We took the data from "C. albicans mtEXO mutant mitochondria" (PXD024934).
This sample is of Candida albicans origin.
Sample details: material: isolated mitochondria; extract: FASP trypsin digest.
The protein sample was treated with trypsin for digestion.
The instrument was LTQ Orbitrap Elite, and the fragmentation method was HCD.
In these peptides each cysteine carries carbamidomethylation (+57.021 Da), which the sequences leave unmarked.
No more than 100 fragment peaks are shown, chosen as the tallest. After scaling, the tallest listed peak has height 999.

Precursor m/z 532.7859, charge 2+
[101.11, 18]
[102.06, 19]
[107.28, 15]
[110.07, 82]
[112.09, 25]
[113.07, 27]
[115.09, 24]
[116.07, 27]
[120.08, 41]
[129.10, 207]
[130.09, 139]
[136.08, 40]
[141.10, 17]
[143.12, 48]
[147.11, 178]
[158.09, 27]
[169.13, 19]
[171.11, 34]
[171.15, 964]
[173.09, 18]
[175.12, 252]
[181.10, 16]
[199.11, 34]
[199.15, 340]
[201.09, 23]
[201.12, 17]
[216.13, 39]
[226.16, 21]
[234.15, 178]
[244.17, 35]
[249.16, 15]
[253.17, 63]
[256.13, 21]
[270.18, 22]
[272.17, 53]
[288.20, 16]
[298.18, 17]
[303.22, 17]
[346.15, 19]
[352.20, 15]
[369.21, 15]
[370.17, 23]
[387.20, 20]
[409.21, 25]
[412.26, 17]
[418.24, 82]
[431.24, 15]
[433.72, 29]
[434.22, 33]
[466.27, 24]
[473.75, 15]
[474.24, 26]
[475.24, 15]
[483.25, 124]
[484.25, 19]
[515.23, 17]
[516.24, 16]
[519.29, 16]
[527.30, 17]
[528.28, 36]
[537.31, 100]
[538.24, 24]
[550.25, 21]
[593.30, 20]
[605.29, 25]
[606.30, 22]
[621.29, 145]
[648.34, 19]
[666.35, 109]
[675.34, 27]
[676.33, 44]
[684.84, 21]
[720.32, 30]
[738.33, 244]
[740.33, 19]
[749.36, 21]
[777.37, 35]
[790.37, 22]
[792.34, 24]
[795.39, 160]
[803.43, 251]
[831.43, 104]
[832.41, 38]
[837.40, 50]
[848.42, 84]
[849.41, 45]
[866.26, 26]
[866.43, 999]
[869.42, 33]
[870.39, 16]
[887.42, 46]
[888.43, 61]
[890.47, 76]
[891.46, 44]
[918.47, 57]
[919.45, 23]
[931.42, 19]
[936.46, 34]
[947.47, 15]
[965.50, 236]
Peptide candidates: no confident match